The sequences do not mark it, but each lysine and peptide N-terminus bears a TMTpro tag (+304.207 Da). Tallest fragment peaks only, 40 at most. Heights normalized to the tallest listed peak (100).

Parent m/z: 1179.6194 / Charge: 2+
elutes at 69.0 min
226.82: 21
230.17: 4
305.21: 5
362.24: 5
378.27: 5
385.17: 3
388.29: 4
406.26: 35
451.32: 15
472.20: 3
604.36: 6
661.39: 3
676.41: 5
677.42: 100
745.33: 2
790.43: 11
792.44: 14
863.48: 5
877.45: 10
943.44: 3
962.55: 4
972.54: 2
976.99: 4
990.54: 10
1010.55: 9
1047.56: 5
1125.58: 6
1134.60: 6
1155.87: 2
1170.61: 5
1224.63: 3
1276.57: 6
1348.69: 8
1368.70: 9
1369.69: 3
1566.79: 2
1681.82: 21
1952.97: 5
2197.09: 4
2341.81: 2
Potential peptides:
1. TPTGESIGSVDFADPEK	very strong
PTMs: only the fixed ones | Elemental formula: C91[13C]14H166N20[15N]4O36 | Calculated mass: 2357.2248 Da | Bond coverage: 14 of 16 | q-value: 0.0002 | Source protein: PA14 domain-containing protein (Bd3184, Q6MIH4) | Taxon: Bdellovibrio bacteriovorus | Observed mass: 2357.224 Da
Ions assigned:
677.42 → y3
406.26 → b1
1681.82 → b14
451.32 → y1
792.44 → y4
790.43 → b5
990.54 → b7
877.45 → b6
1010.55 → y6
1368.70 → y10
1348.69 → b11
1125.58 → y7
1134.60 → b9
604.36 → b3
863.48 → y5
1047.56 → b8
305.21 → tag ion
1952.97 → y16
1170.61 → prec-H2O²⁺
378.27 → a1
976.99 → y16²⁺
962.55 → a7
385.17 → internal PTGE
1224.63 → y8
661.39 → b4
472.20 → internal PTGES
972.54 → b7-H2O
1566.79 → b13

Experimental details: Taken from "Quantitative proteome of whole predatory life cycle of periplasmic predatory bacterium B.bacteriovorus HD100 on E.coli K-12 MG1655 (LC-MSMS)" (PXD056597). The sample was sourced from Bdellovibrio bacteriovorus HD100. Conditions of this sample: strain: HD100 and K-12 MG1655; material: cell pellet; genotype: wild type; medium: Ca/HEPES buffer. Protease used: trypsin. Acquisition instrument: Orbitrap Fusion Lumos.